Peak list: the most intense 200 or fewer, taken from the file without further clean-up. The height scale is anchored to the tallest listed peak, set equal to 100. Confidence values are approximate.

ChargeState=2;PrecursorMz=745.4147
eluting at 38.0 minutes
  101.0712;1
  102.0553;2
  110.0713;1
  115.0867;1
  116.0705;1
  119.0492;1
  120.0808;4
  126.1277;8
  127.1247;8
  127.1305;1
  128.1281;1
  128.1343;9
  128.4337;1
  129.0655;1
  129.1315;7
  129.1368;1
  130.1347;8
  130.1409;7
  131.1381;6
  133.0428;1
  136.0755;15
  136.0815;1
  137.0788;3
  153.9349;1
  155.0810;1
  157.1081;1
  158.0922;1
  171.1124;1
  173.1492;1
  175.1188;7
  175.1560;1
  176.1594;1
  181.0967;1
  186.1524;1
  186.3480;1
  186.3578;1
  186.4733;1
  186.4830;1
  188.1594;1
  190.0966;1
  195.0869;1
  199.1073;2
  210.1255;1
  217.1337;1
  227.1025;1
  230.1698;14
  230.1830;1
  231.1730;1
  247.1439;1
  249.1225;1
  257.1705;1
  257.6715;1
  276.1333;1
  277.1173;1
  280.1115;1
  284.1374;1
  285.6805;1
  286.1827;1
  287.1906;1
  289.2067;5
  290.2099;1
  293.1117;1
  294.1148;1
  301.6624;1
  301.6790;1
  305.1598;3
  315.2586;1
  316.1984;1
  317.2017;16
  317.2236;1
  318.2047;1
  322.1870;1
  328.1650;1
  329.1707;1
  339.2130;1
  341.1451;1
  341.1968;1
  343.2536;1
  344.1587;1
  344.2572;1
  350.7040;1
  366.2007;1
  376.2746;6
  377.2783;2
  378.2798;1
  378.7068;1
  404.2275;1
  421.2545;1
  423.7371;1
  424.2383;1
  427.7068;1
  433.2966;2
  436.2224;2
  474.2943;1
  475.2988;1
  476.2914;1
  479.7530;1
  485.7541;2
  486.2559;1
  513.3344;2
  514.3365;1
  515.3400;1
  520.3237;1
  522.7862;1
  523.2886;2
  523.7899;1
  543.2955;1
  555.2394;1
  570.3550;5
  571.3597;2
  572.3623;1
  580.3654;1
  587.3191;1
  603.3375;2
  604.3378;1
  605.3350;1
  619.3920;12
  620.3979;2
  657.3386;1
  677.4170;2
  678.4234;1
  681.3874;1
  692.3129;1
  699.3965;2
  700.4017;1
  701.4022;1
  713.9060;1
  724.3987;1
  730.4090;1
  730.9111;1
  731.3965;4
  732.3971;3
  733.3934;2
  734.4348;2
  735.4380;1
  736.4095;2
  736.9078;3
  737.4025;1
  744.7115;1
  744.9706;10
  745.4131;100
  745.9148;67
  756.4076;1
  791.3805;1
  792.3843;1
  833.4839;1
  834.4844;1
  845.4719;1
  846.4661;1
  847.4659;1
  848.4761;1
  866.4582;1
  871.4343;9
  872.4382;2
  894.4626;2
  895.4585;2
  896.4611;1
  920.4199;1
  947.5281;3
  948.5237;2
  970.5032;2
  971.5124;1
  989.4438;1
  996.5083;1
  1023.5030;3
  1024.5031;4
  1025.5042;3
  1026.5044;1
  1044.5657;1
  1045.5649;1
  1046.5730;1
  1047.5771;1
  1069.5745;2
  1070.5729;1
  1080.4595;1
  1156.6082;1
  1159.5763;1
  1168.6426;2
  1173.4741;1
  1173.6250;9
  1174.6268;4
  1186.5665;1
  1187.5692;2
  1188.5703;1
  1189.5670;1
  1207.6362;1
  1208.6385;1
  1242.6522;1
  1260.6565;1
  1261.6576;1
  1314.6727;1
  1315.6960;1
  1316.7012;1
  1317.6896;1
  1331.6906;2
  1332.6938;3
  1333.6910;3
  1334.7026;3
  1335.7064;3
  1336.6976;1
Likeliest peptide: [TMT6plex]-SPENVDVVVFR - secure
Modifications: a TMT 6/10/11-plex tag on the N-terminus; Precursor mass error: +0.6 ppm; Cleavages seen: 9 of 10; Species: Oceanidesulfovibrio marinus; Precursor neutral mass: 1488.815 Da
Assignments: imm(E) (102.0553); imm(F) (120.0808); reporter ion (126.1277); reporter ion (127.1247); reporter ion (127.1305); reporter ion (128.1281); reporter ion (128.1343); reporter ion (129.1315); reporter ion (129.1368); reporter ion (130.1347); reporter ion (130.1409); reporter ion (131.1381); y1-18 (157.1081); y1-17 (158.0922); y1 (175.1188); int PE-28 (199.1073); int PE (227.1025); whole tag (230.1698); whole tag 13C (231.1730); int VF (247.1439); a1 (289.2067); a1 13C (290.2099); y2-17 (305.1598); b1 (317.2017); b1 13C (318.2047); y2 (322.1870); int PEN (341.1451); y3-17 (404.2275); y3 (421.2545); y4 (520.3237); b3 (543.2955); int PENVD (555.2394); y10^2+ (587.3191); y5 (619.3920); y5 13C (620.3979); b4 (657.3386); parent-18^2+ (736.4095); parent-18^2+ 13C (736.9078); parent^2+ (745.4131); parent^2+ 13C (745.9148); b5 (756.4076); y7 (833.4839); y7 13C (834.4844); b6 (871.4343); b6 13C (872.4382); y8 (947.5281); y8 13C (948.5237); b7 (970.5032); b7 13C (971.5124); b8 (1069.5745); b8 13C (1070.5729); y10-17 (1156.6082); b9 (1168.6426); y10 (1173.6250); y10 13C (1174.6268); b10 (1315.6960); b10 13C (1316.7012)
Likely interfering peptide: [TMT6plex]-LMEQYEYPTFEGHK[TMT6plex] (3+, m/z 744.05): y1 (376.2746); b2 (474.2943); y2 (513.3344); y3 (570.3550); b3 (603.3375); y4 (699.3965); b4 (731.3965); y5 (846.4661); b5 (894.4626); b6 (1023.5030); y7 (1044.5657); b7 (1186.5665); y8 (1207.6362)

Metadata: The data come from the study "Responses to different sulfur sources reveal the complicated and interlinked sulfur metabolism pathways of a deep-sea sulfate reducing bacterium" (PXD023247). The sample was prepared from Oceanidesulfovibrio marinus. The sample: run type: fraction series; strain: CS1; material: cells. The digesting enzyme was trypsin. Acquisition: HCD on Q Exactive Plus.